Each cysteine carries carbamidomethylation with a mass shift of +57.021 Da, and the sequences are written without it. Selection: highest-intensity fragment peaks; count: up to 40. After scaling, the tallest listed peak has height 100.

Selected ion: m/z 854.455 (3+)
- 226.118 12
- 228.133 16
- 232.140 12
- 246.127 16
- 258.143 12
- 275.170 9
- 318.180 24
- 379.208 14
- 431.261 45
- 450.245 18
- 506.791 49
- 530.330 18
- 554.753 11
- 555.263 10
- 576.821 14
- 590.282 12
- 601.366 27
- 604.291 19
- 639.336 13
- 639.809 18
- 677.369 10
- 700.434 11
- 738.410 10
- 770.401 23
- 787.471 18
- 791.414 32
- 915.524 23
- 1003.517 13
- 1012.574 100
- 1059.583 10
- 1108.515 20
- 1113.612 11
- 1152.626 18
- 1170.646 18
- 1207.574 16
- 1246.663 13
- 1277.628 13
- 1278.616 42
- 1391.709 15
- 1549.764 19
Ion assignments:
275.170  y2 +QK
431.261  y4 +GV
530.330  y5 +V
601.366  y6 +A
700.434  y7 +V
787.471  y8 +S
915.524  y10 +GA
1012.574  y11 +P
506.791  y11++
1113.612  y12 +T
1170.646  y13 +G
1108.515  b9
554.753  b9++
1207.574  b10 +V
604.291  b10++
1278.616  b11 +A
639.809  b11++
1391.709  b12 +L
1549.764  b14 +GT
258.143  y2-NH3
1152.626  y13-H2O
576.821  y13-H2O++
246.127  a2
226.118  PGA internal
228.133  VQ internal
Peptide matches:
1. CLN(deam)GLRETYVALGTPGASVAVGVQK 90%
Modifications: deamidation on N3; Calculated monoisotopic mass: 2560.3319 Da; Explained intensity: 72%; Bonds covered: 13 of 24

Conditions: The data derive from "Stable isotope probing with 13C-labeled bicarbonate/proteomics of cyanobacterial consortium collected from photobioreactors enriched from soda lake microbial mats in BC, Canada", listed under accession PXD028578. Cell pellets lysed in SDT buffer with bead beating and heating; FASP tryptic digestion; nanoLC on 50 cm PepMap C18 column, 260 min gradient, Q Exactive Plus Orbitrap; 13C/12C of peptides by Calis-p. Conditions of this sample: organism: cyanobacterial consortium (Candidatus Phormidium alkaliphilum with heterotrophic bacteria); material: cell pellet; treatment: 13C-bicarbonate (2% 13C); setting: stirred photobioreactor, 16:8 h light:dark. Protease: trypsin. For these spectra the fragmentation method was HCD.